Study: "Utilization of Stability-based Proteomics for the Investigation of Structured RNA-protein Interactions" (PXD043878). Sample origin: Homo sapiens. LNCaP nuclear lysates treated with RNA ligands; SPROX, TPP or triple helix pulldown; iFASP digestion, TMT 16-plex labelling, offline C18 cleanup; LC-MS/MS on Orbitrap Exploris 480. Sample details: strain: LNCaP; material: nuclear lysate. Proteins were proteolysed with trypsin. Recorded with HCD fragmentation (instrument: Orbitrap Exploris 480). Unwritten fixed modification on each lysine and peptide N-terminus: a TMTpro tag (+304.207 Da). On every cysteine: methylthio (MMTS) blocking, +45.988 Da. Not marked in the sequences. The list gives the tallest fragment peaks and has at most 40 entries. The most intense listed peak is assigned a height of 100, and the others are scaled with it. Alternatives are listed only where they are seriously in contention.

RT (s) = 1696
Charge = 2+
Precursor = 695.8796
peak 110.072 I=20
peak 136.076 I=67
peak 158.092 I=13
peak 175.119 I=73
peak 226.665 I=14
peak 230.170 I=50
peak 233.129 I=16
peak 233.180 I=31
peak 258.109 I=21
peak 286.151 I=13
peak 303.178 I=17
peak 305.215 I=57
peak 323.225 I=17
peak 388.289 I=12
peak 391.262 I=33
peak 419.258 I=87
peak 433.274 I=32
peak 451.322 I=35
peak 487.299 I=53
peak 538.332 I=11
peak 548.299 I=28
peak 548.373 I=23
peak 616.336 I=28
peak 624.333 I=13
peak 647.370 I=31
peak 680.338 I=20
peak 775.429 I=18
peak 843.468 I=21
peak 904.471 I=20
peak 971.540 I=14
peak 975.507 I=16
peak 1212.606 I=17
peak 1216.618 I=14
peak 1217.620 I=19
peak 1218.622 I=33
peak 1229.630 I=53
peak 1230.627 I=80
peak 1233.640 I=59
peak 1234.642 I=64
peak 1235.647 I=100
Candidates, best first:
  NEVQEALQR | secure, 99%
Modified residues: only the fixed ones | Chemical formula: C52[13C]7H100N16[15N]2O20 | Share of listed intensity explained: 38% | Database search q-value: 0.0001 | Protein's organism: Homo sapiens | Termini: one end was not made by the enzyme
Assigned peaks: 158.092 -> y_1-NH3, 175.119 -> y_1, 286.151 -> y_2-NH3, 303.178 -> y_2, 305.215 -> tag ion, 391.262 -> a_1, 419.258 -> b_1, 487.299 -> y_4, 548.299 -> b_2, 616.336 -> y_5, 647.370 -> b_3, 775.429 -> b_4, 843.468 -> y_7, 904.471 -> b_5, 975.507 -> b_6